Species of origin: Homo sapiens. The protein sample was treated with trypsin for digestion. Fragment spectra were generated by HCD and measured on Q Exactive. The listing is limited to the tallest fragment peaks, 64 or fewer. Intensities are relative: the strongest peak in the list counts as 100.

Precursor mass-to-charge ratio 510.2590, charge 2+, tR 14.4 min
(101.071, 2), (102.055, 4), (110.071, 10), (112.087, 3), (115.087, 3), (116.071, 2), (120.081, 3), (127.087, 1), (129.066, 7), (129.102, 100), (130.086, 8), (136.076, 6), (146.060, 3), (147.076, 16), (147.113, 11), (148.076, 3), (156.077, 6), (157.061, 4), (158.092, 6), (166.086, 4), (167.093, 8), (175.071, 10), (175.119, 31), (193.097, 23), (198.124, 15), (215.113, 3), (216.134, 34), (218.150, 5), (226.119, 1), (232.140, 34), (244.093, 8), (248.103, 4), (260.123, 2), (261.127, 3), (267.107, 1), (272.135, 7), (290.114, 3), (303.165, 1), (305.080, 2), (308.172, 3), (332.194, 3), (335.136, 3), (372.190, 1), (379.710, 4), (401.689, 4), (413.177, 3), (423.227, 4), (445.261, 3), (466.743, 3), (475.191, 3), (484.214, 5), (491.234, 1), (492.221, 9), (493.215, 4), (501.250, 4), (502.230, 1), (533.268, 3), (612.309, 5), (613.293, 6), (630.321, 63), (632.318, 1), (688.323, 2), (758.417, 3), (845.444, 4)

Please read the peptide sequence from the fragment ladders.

Charge 2+ and m/z 510.2590 put the neutral mass of the precursor at 1018.503 Da.

For the y series, read from the C-terminus and start from water plus a proton (19.018):
y1 147.113: +128.095 = K
y2 218.150: +71.037 = A
y3 332.194: +114.044 = N
y5 533.268: +201.074 = a gap consistent with N + S
y6 630.321: +97.053 = P
y7 758.417: +128.096 = K
y8 845.444: +87.027 = S
Final y -> MH+: 174.07 = maybe S + S

b series, N-terminal residue first, counted from a proton (1.007):
b2 175.071: +174.064 = maybe S + S
b ion 688.323: +513.252 = a stretch of undetermined residues
From the final b ion to the full peptide (MH+, water subtracted): 313.18 = a stretch of undetermined residues

Combined: {174.064}SKP{201.074}NAK. These steps give only the mass of each gap.

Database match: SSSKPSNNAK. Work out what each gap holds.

174.064 = SS (calculated 174.064)
201.074 = SN (calculated 201.075)
Its calculated mass is 1018.504 Da, and the precursor gives 1018.503.

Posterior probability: 99%
Peak annotations: {"y1-H2O+": 129.102, "y6+": 630.321, "a2+": 147.076, "y1+": 147.113, "b2+": 175.071, "y1-NH3+": 130.086, "b3-H2O+": 244.093, "y6-NH3+": 613.293, "PSNNA internal": 484.214, "y6-H2O+": 612.309, "y2+": 218.150, "y8+": 845.444, "y7++": 379.710, "y8++": 423.227, "b2-H2O+": 157.061, "precursor-H2O++": 501.250, "b8++": 401.689, "y3+": 332.194, "y5+": 533.268, "y7+": 758.417, "PSNN internal": 413.177, "y9++": 466.743, "b7+": 688.323, "b4-H2O+": 372.190, "SSK internal": 303.165}